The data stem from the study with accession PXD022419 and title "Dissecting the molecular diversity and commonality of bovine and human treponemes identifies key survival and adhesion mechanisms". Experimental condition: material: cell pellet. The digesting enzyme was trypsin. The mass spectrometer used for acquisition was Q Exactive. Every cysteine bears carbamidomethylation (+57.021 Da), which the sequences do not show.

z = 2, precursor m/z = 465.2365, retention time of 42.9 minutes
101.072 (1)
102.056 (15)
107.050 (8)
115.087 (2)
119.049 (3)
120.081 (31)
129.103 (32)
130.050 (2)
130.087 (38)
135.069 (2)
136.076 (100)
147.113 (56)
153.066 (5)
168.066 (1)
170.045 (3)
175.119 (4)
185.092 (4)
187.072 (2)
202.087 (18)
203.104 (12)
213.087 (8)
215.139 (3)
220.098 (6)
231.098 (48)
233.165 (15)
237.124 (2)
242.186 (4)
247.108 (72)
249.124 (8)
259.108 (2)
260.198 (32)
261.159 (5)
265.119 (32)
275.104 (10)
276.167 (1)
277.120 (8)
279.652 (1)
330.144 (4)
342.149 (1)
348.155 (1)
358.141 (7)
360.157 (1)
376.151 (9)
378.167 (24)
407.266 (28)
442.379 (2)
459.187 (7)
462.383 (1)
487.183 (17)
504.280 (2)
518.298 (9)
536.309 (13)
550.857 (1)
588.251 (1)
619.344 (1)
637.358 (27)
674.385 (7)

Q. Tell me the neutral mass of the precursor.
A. 928.458 Da. Working: subtract the proton mass 1.00728 from the m/z, then multiply by 2.

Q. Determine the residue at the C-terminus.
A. Lysine, written K.

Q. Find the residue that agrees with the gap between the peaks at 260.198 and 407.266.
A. A difference of 147.068 is observed; it matches phenylalanine (F), residue mass 147.068.

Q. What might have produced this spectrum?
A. EYTEFLK
How sure: 0.98
Close rivals: -

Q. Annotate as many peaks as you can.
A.
* 102.056 = a1
* 120.081 = immonium F
* 129.103 = y1-H2O
* 130.087 = y1-NH3
* 136.076 = immonium Y
* 147.113 = y1
* 203.104 = TE-CO internal
* 213.087 = TE-H2O internal
* 231.098 = TE internal
* 233.165 = FL-CO internal
* 242.186 = y2-H2O
* 249.124 = EF-CO internal
* 259.108 = EF-H2O internal
* 260.198 = y2
* 261.159 = FL internal
* 265.119 = a2
* 275.104 = b2-H2O
* 277.120 = EF internal
* 360.157 = TEF-H2O internal
* 376.151 = b3-H2O
* 378.167 = TEF internal
* 407.266 = y3
* 518.298 = y4-H2O
* 536.309 = y4
* 619.344 = y5-H2O
* 637.358 = y5

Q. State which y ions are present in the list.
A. y1, y2, y3, y4 and y5.